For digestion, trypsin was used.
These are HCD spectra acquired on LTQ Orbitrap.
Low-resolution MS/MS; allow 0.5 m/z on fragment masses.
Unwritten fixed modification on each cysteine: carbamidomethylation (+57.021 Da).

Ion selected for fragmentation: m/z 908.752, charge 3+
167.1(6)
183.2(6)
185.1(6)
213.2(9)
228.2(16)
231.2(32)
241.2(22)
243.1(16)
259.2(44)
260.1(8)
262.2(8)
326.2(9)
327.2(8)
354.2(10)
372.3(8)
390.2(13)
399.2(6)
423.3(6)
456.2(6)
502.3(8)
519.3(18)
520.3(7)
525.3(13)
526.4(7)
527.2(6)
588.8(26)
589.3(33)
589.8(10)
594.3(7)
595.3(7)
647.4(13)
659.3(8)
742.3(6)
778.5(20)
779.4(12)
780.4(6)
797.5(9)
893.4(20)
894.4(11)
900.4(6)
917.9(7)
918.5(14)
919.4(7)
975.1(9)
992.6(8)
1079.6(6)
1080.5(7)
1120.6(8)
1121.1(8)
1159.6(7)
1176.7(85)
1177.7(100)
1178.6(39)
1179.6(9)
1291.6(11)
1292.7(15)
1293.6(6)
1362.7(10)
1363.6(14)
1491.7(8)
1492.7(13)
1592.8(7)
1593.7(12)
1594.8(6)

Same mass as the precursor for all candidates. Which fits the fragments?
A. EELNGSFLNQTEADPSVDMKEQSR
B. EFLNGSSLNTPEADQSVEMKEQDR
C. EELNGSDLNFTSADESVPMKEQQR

Chosen: A (EELNGSFLNQTEADPSVDMKEQSR).

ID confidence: 99%
Marked peaks:
231.2,a2
241.2,b2-18
259.2,b2
262.2,y2
354.2,b3-18
390.2,y3
502.3,y4-17
519.3,y4
520.3,y4 isotope
525.3,b5-18
589.3,y10^2+
647.4,y5
778.5,y6
779.4,y6 isotope
893.4,y7
894.4,y7 isotope
917.9,y16^2+
992.6,y8
1079.6,y9
1176.7,y10
1291.6,y11
1362.7,y12 or b12
1491.7,y13
1592.8,y14